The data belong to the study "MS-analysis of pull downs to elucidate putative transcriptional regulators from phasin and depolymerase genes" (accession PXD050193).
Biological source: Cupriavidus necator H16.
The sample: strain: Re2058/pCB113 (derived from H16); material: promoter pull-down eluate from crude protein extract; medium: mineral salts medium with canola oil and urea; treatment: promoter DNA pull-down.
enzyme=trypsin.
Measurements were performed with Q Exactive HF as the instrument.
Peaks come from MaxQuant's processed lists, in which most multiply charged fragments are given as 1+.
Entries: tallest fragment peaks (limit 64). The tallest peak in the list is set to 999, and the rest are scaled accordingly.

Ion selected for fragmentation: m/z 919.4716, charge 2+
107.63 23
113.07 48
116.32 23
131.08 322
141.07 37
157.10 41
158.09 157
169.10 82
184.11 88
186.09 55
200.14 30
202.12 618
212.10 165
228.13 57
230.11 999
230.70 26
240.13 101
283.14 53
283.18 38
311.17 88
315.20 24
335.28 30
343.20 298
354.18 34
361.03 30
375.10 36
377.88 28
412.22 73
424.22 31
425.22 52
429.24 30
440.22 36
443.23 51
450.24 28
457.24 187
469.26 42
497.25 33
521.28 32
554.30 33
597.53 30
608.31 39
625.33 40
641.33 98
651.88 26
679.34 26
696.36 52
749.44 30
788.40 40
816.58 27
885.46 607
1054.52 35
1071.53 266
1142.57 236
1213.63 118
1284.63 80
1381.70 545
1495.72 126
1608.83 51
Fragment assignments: 443.23 -> y4; 641.33 -> y6; 788.40 -> y7; 885.46 -> y8; 1071.53 -> y9; 1142.57 -> y10; 1213.63 -> y11; 1284.63 -> y12; 1381.70 -> y13; 1495.72 -> y14; 1608.83 -> y15; 230.11 -> b2; 343.20 -> b3; 457.24 -> b4; 554.30 -> b5; 625.33 -> b6; 696.36 -> b7; 1054.52 -> y9-NH3; 212.10 -> b2-H2O; 440.22 -> b4-NH3; 608.31 -> b6-NH3; 679.34 -> b7-NH3; 131.08 -> a1; 202.12 -> a2; 315.20 -> a3; 429.24 -> a4; 169.10 -> internal PA; 228.13 -> internal LN; 240.13 -> internal PAA; 283.14 -> internal NPA; 311.17 -> internal PAAA; 354.18 -> internal NPAA; 497.25 -> internal PAAAW
Suggested sequence: [+57.0215]-TALNPAAAWPFPTGNRP
Assignment confidence: favoured
Competing matches: none found